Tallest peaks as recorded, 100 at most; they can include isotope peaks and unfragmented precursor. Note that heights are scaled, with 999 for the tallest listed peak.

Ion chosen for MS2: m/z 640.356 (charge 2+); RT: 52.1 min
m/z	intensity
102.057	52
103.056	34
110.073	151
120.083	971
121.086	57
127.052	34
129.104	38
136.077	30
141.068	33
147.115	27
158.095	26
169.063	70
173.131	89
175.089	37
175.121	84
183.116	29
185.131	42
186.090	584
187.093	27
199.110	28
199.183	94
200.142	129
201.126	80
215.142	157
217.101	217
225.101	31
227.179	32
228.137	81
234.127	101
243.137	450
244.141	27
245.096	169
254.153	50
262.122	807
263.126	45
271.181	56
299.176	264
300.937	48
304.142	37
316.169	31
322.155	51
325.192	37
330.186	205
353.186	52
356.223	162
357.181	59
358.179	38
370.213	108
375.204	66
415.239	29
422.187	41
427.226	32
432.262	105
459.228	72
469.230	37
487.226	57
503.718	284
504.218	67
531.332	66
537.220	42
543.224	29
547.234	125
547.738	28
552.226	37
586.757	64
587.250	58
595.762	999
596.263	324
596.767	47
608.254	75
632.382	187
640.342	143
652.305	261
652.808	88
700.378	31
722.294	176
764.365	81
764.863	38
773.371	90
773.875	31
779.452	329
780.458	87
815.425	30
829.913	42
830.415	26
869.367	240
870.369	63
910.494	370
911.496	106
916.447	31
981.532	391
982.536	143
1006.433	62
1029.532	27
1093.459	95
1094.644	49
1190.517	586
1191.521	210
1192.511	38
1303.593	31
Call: ANIAMFTVGTVR
Assignment confidence: very high, 99%
Next best: none in contention
Mods: none
Molecular formula: C56H94N16O16S
Monoisotopic mass: 1278.6754 Da
Explained intensity: 32%
Cleavages seen: 8 of 11
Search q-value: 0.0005
Protein match: RNA polymerase subunit sigma-70 (CKN69_02605, A0A2R8A4C1)
Position in protein: 202-213
Protein's organism: Carnobacterium divergens
Observed mass: 1278.697 Da
Peak labels: immonium F 120.083 | b_2 186.090 | y_9 981.532 | y_8 910.494 | y_7 779.452 | b_3 299.176 | y_6 632.382 | y_9 13C 982.536 | b_4 370.213 | y_8 13C 911.496 | y_4 432.262 | y_7 13C 780.458 | y_1 175.121 | b_2-NH3 169.063 | y_5 531.332 | immonium F 13C 121.086 | a_3 271.181 | b_4-NH3 353.186 | y_4-NH3 415.239 | b_2 13C 187.093 | a_2 158.095

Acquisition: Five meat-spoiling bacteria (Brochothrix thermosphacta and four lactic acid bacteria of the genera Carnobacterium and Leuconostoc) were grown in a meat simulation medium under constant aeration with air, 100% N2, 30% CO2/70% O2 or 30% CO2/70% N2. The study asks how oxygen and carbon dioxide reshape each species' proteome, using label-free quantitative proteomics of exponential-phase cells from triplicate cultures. Sample conditions: material: bacterial cells; medium: meat simulation medium; time: exponential growth phase. The protease here was trypsin. The fragmentation method was HCD, and the measurements were made on Q Exactive HF-X.